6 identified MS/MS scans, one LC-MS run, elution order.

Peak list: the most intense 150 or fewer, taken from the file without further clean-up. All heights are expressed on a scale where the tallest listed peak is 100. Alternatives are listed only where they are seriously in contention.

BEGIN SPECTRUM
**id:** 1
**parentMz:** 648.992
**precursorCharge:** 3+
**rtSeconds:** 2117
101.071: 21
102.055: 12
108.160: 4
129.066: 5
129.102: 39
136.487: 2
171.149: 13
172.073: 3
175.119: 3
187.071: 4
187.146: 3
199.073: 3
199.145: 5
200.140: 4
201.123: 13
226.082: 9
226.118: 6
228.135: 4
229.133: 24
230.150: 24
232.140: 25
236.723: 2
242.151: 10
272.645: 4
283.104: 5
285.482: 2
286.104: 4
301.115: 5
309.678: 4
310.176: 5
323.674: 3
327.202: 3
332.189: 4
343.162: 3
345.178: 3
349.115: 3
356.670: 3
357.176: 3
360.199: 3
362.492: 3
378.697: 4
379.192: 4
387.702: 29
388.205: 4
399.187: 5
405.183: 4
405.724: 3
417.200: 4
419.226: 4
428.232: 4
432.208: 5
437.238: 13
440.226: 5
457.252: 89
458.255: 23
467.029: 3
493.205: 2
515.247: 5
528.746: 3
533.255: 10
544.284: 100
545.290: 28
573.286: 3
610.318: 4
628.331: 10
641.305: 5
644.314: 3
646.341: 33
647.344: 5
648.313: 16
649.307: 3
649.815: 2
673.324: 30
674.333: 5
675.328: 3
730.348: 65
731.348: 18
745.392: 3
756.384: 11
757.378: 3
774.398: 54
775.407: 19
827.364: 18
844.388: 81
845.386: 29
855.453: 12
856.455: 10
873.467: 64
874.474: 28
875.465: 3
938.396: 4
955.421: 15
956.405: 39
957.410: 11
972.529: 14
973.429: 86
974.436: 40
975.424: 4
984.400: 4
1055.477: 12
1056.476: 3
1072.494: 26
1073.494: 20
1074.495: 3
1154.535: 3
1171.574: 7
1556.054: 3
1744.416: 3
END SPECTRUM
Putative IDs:
1) TKDSTIQVVENGESPQGR - very high
Cleavages seen: 16 of 17
Precursor neutral mass: 1943.954 Da
Order not fixed by the main ion series: T1-K2
Identified fragments: y1 175.119, y2 232.140, y3 360.199, y4 457.252, y5 544.284, y5++ 272.645, y6 673.324, y7 730.348, y8 844.388, y9 973.429, y10 1072.494, y11 1171.574, y14++ 757.378, b2 230.150, b3 345.178, b4 432.208, b5 533.255, b6 646.341, b6++ 323.674, b7 774.398, b7++ 387.702, b8 873.467, b8++ 437.238, b9 972.529, y4-NH3 440.226, y7-H2O++ 356.670, y8-NH3 827.364, y9-H2O 955.421, y9-NH3 956.405, y10-NH3 1055.477, y11-NH3 1154.535, y12-H2O++ 641.305, b5-H2O 515.247, b6-H2O 628.331, b7-H2O 756.384, b7-H2O++ 378.697, b7-NH3++ 379.192, b8-H2O 855.453, b8-H2O++ 428.232, int(VV-CO) 171.149, int(NG) 172.073, int(GE) 187.071, int(VV) 199.145, int(QV-CO) 200.140, int(PQ) 226.118, int(QV) 228.135, int(IQ) 242.151, int(ENG-H2O) 283.104, int(ENG) 301.115, int(QVV) 327.202, int(VEN) 343.162, int(DSTI) 417.200, Imm-Q 101.071, Imm-E 102.055, b7++ 13C 388.205, y4 13C 458.255, y5 13C 545.290, b6 13C 647.344, y6 13C 674.333, y7 13C 731.348, b7 13C 775.407, y8 13C 845.386, b8-H2O 13C 856.455, b8 13C 874.474, y9-NH3 13C 957.410, y9 13C 974.436, y10-NH3 13C 1056.476, y10 13C 1073.494, y10 13C2 1074.495

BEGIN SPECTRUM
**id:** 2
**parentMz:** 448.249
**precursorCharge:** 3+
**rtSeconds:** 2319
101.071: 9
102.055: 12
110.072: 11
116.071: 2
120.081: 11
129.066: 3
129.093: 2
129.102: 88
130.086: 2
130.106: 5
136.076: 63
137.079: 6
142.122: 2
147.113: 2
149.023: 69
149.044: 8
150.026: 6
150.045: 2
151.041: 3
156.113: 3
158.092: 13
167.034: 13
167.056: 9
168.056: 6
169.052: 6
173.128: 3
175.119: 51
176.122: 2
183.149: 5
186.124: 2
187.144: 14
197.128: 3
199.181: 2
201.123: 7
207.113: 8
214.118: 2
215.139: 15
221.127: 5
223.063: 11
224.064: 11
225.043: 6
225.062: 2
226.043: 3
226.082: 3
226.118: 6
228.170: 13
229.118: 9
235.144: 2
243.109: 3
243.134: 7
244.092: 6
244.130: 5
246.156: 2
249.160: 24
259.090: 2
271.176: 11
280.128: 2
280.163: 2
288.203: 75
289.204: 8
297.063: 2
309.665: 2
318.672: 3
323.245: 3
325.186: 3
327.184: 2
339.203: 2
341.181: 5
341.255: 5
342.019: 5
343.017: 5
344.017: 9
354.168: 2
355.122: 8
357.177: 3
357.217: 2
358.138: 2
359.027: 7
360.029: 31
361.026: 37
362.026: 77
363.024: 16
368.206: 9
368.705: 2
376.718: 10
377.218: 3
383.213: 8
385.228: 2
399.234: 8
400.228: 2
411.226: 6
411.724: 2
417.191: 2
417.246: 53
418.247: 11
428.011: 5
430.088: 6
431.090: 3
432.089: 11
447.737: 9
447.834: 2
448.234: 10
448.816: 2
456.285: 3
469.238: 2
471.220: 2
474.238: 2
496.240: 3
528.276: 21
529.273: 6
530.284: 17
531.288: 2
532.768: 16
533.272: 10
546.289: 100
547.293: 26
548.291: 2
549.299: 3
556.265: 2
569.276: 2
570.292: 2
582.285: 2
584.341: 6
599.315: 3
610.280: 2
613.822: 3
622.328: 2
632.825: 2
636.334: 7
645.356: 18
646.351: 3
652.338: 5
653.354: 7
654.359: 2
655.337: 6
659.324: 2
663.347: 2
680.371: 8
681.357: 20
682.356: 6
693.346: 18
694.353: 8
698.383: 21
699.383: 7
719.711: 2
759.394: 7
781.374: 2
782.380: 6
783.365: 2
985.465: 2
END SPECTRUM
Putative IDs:
1) VKIDQNVEELR - very high
Cleavages seen: 9 of 10
Precursor neutral mass: 1341.725 Da
Order not fixed by the main ion series: V1-K2
Identified fragments: y1 175.119, y2 288.203, y3 417.246, y4 546.289, y5 645.356, y6 759.394, b2 228.170, b3 341.255, b4 456.285, b5 584.341, b6 698.383, b7++ 399.234, b9++ 528.276, y1-NH3 158.092, y2-NH3 271.176, y8-NH3 985.465, y10-NH3++ 613.822, b3-H2O 323.245, b6-H2O 680.371, b6-NH3 681.357, b6-NH3++ 341.181, int(IDQ) 357.177, int(DQN) 358.138, int(IDQN) 471.220, Imm-Q 101.071, Imm-E 102.055, y1 13C 176.122, y2 13C 289.204, y3 13C 418.247, y4 13C 547.293, y4 13C2 548.291, b6-NH3 13C 682.356, b6 13C 699.383

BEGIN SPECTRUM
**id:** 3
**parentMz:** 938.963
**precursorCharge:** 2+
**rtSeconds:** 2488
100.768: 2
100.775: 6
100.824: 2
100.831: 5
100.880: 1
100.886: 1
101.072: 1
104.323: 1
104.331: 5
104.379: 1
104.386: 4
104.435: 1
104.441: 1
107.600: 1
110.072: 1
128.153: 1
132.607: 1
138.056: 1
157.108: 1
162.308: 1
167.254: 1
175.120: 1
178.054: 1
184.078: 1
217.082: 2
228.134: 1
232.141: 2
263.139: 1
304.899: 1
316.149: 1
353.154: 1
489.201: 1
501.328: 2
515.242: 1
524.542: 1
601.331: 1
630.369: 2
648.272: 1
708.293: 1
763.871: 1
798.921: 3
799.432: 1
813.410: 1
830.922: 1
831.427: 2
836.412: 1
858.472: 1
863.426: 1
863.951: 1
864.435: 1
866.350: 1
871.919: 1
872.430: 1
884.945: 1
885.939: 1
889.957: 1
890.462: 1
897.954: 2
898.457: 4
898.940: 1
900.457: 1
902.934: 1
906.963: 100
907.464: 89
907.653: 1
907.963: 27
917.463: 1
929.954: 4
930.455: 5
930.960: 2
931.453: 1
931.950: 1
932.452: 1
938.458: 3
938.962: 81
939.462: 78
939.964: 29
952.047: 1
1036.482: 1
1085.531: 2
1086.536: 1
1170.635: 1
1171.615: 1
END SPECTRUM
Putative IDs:
1) SEVQAM(ox)LGQSAEELRGR - high
Cleavages seen: 7 of 16
Precursor neutral mass: 1875.911 Da
Order not fixed by the main ion series: S1-E2, Q4-A5, M6-E12, L14-R15
Identified fragments: y1 175.120, y2 232.141, y4 501.328, y5 630.369, y15++ 830.922, b2 217.082, b3 316.149, b5 515.242, y1-H2O 157.108, y8-NH3 900.457, y10-NH3 1085.531, p-CH4SO++ 906.963, p-H2O++ 929.954, p++ 938.962, Imm-Q 101.072, p-CH4SO++ 13C 907.464, p-CH4SO++ 13C2 907.963, p-H2O++ 13C 930.455, p-H2O++ 13C2 930.960, p++ 13C 939.462, p++ 13C2 939.964, y10-NH3 13C 1086.536

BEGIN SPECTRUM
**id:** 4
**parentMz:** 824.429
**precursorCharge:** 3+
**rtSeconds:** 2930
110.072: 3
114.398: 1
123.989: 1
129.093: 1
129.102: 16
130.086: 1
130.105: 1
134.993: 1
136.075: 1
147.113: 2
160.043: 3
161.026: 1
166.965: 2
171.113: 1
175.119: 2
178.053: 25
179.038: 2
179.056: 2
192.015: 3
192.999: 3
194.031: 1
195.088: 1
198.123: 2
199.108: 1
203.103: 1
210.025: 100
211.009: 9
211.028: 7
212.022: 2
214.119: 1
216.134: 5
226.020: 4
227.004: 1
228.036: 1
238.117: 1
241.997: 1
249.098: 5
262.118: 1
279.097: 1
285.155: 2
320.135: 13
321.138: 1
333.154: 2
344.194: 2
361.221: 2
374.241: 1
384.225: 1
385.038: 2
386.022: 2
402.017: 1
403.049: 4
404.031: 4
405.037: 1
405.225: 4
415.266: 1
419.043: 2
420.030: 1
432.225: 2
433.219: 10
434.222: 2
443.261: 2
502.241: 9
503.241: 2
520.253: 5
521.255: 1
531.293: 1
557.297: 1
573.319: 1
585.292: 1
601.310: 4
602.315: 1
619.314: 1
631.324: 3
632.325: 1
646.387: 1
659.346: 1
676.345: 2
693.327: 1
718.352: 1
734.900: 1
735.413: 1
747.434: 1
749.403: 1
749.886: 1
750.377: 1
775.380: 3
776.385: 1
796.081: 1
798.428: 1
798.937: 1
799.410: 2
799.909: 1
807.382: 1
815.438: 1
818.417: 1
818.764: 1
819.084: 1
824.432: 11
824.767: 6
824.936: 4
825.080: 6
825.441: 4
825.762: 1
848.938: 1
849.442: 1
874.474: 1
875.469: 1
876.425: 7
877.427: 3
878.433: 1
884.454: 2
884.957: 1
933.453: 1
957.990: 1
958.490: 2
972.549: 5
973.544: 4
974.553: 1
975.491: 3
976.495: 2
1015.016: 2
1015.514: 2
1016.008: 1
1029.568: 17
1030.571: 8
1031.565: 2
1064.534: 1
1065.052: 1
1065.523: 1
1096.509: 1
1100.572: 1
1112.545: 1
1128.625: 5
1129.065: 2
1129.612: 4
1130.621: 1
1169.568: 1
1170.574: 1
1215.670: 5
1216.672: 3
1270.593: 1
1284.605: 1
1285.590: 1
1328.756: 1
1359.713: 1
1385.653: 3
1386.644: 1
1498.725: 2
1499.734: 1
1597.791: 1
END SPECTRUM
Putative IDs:
1) SKGAVNFAVVITDGHVTGSPC(cam)GGIK - high
Cleavages seen: 18 of 24
Precursor neutral mass: 2470.265 Da
Order not fixed by the main ion series: S1-K2, G3-A4, A8-V9, P20-C21, G22-I24
Identified fragments: y1 147.113, y4 374.241, y6 631.324, y7 718.352, y8 775.380, y9 876.425, y10 975.491, y11 1112.545, y12 1169.568, y12++ 585.292, y13 1284.605, y14 1385.653, y14++ 693.327, y15 1498.725, y16 1597.791, y16++ 799.410, y18++ 884.454, y19++ 957.990, y20++ 1015.016, y21++ 1064.534, b2 216.134, b4 344.194, b5 443.261, b6 557.297, b9 874.474, b14 1359.713, b16++ 798.428, b17++ 848.938, y1-H2O 129.102, y1-NH3 130.086, b2-H2O 198.123, b2-NH3 199.108, a5 415.266, p-H2O+++ 818.417, p-NH3+++ 818.764, p+++ 824.432, Imm-H 110.072, y1-H2O 13C 130.105, y6 13C 632.325, y8 13C 776.385, b16++ 13C 798.937, y16++ 13C 799.909, p+++ 13C 824.767, b17++ 13C 849.442, y9 13C 877.427, y9 13C2 878.433, y18++ 13C 884.957, y19++ 13C 958.490, y10 13C 976.495, y20++ 13C 1015.514, y20++ 13C2 1016.008, y12 13C 1170.574, y15 13C 1499.734

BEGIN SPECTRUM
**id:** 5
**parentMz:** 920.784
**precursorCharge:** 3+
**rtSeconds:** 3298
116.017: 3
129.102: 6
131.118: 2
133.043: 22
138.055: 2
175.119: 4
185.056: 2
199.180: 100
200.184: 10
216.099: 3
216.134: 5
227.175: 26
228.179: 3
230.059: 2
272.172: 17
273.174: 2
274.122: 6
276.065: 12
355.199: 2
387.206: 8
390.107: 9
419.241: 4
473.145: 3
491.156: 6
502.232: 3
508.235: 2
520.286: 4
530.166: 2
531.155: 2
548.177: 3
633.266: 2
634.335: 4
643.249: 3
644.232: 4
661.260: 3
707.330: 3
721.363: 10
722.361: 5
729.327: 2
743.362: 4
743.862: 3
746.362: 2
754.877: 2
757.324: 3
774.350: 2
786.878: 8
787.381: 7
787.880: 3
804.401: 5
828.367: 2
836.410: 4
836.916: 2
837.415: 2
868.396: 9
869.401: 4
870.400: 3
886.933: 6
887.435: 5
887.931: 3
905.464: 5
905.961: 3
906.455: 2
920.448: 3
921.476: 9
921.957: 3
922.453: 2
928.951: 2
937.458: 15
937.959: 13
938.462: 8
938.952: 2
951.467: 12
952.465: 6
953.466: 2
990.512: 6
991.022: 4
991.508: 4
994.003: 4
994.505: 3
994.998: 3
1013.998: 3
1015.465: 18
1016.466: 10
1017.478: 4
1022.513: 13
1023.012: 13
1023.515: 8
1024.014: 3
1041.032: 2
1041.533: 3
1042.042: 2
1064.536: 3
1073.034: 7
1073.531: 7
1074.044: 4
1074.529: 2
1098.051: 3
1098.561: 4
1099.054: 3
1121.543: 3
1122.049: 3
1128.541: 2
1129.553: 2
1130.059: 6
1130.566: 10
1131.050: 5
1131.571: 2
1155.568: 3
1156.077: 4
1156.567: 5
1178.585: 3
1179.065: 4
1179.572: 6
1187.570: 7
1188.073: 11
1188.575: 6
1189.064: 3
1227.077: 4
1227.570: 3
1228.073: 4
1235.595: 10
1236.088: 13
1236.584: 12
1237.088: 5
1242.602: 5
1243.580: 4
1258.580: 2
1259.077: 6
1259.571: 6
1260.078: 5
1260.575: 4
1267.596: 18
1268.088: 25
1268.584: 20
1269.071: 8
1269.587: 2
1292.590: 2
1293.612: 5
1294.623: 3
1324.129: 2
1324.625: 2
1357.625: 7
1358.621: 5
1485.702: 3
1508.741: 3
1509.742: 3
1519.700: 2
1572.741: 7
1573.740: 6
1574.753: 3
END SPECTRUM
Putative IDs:
1) IIC(cam)DNTGITTVSKDNIFM(ox)SNTFPR - very high
Cleavages seen: 23 of 23
Precursor neutral mass: 2759.330 Da
Order not fixed by the main ion series: none
Identified fragments: y1 175.119, y2 272.172, y3 419.241, y4 520.286, y5 634.335, y6 721.363, y7 868.396, y8 1015.465, y8++ 508.235, y9 1128.541, y10 1242.602, y11 1357.625, y12 1485.702, y12++ 743.362, y13 1572.741, y13++ 786.878, y14++ 836.410, y15++ 886.933, y16++ 937.458, y17++ 994.003, y18++ 1022.513, y19++ 1073.034, y20++ 1130.059, y21++ 1187.570, y22++ 1267.596, y23++ 1324.129, b2 227.175, b3 387.206, b4 502.232, b7 774.350, b23++ 1293.612, y7-CH4SO 804.401, y8-CH4SO 951.467, y13-CH4SO 1508.741, y13-CH4SO++ 754.877, y16-CH4SO++ 905.464, y16-NH3++ 928.951, y18-CH4SO++ 990.512, y18-NH3++ 1013.998, y19-CH4SO++ 1041.032, y19-NH3++ 1064.536, y20-CH4SO++ 1098.051, y20-NH3++ 1121.543, y21-CH4SO++ 1155.568, y21-NH3++ 1179.065, y22-CH4SO++ 1235.595, y22-NH3++ 1259.077, b7-NH3 757.324, a2 199.180, int(NT) 216.099, int(SK) 216.134, int(IC(cam)) 274.122, int(C(cam)D) 276.065, int(C(cam)DN) 390.107, int(C(cam)DNT) 491.156, Imm-C(cam) 133.043, a2 13C 200.184, b2 13C 228.179, y2 13C 273.174, y6 13C 722.361, y12++ 13C 743.862, y13++ 13C 787.381, y13++ 13C2 787.880, y14++ 13C 836.916, y14++ 13C2 837.415, y7 13C 869.401, y7 13C2 870.400, y15++ 13C 887.435, y15++ 13C2 887.931, y16-CH4SO++ 13C 905.961, y16-CH4SO++ 13C2 906.455, y16++ 13C 937.959, y16++ 13C2 938.462, y8-CH4SO 13C 952.465, y8-CH4SO 13C2 953.466, y17++ 13C 994.505, y17++ 13C2 994.998, y8 13C 1016.466, y8 13C2 1017.478, y18++ 13C 1023.012, y18++ 13C2 1023.515, y18++ 13C3 1024.014, y19-CH4SO++ 13C 1041.533, y19-CH4SO++ 13C2 1042.042, y19++ 13C 1073.531, y20-CH4SO++ 13C 1098.561, y20-CH4SO++ 13C2 1099.054, y20-NH3++ 13C 1122.049, y9 13C 1129.553, y20++ 13C 1130.566, y21-CH4SO++ 13C 1156.077, y21-NH3++ 13C 1179.572, y21++ 13C 1188.073, y21++ 13C2 1188.575, y22-CH4SO++ 13C 1236.088, y22-CH4SO++ 13C2 1236.584, y22-CH4SO++ 13C3 1237.088, y22-NH3++ 13C 1259.571, y22-NH3++ 13C2 1260.078, y22-NH3++ 13C3 1260.575, y22++ 13C 1268.088, y22++ 13C2 1268.584, y23++ 13C 1324.625, y11 13C 1358.621, y13-CH4SO 13C 1509.742, y13 13C 1573.740, y13 13C2 1574.753

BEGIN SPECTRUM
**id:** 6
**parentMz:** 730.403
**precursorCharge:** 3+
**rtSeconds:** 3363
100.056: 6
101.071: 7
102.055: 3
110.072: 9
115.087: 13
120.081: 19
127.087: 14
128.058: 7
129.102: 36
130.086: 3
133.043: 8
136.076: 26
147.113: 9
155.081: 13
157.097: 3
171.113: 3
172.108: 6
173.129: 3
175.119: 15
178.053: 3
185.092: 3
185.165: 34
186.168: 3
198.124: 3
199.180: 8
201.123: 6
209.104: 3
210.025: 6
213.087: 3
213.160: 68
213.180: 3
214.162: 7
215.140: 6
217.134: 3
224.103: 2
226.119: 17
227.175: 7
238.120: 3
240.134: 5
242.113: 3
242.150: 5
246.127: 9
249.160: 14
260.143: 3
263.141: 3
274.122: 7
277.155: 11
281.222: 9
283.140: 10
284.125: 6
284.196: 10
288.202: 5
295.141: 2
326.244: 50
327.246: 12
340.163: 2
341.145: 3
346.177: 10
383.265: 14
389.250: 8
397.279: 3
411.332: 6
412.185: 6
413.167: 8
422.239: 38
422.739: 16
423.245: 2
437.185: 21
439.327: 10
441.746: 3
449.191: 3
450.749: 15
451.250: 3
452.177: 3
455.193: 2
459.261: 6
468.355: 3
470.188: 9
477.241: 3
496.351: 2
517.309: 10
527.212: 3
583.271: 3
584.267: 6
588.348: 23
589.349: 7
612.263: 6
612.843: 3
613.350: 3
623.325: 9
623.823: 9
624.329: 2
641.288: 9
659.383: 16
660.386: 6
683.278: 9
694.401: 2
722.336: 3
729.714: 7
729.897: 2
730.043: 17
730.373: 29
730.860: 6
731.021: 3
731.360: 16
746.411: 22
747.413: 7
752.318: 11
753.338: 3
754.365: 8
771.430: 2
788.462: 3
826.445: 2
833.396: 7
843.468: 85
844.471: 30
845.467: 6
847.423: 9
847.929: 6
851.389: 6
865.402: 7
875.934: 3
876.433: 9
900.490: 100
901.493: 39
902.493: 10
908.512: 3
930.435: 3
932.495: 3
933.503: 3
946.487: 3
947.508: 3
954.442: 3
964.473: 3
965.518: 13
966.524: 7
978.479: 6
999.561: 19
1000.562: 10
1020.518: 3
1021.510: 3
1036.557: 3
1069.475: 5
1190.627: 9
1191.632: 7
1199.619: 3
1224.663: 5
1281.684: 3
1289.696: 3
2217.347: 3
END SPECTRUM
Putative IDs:
1) LVILGPGEEGPQVGPSAAQTLR - very high
Cleavages seen: 16 of 21
Precursor neutral mass: 2188.187 Da
Order not fixed by the main ion series: L1-V2, P6-E9, P11-Q12
Identified fragments: y1 175.119, y2 288.202, y3 389.250, y4 517.309, y5 588.348, y6 659.383, y7 746.411, y8 843.468, y8++ 422.239, y9 900.490, y9++ 450.749, y10 999.561, y12 1224.663, y12++ 612.843, y13 1281.684, y17++ 847.423, y18++ 875.934, y19++ 932.495, b2 213.160, b3 326.244, b4 439.327, b5 496.351, b9 908.512, b10 965.518, b12 1190.627, b13 1289.696, y8-NH3 826.445, y9-H2O++ 441.746, b10-H2O 947.508, a2 185.165, a4 411.332, a5 468.355, int(GP-CO) 127.087, int(VG-CO) 129.102, int(GP) 155.081, int(VG) 157.097, int(LG) 171.113, int(PS) 185.092, int(PQ-CO) 198.124, int(IL-CO) 199.180, int(TL) 215.140, int(GPS-H2O) 224.103, int(PQ) 226.119, int(IL) 227.175, int(GPS) 242.113, int(GPQ) 283.140, int(PGE) 284.125, int(ILG) 284.196, int(GPGE) 341.145, int(VILG) 383.265, int(EGPQ) 412.185, int(PGEE) 413.167, int(PGEEG) 470.188, Imm-Q 101.071, Imm-E 102.055, a2 13C 186.168, b2 13C 214.162, b3 13C 327.246, y8++ 13C 422.739, y8++ 13C2 423.245, y9++ 13C 451.250, y5 13C 589.349, y12++ 13C 613.350, y6 13C 660.386, y7 13C 747.413, y8 13C 844.471, y8 13C2 845.467, y17++ 13C 847.929, y9 13C 901.493, y9 13C2 902.493, b10 13C 966.524, y10 13C 1000.562, b12 13C 1191.632

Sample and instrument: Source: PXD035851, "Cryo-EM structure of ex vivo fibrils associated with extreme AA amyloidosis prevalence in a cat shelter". The sample was taken from Felis catus. AA amyloid fibrils were extracted post-mortem from the kidney of a domestic short hair cat that died of renal failure in a shelter with high AA amyloidosis prevalence. The fibril extract was analysed by cryo-EM for structure and by LC-MS/MS to identify the fibril protein (serum amyloid A). There is a single proteomics run and no comparison groups. Sample details: strain: domestic short hair; material: kidney; health: AA amyloidosis with renal failure; setting: animal shelter. Proteolysis: trypsin. Instrument = Q Exactive; fragmentation = HCD.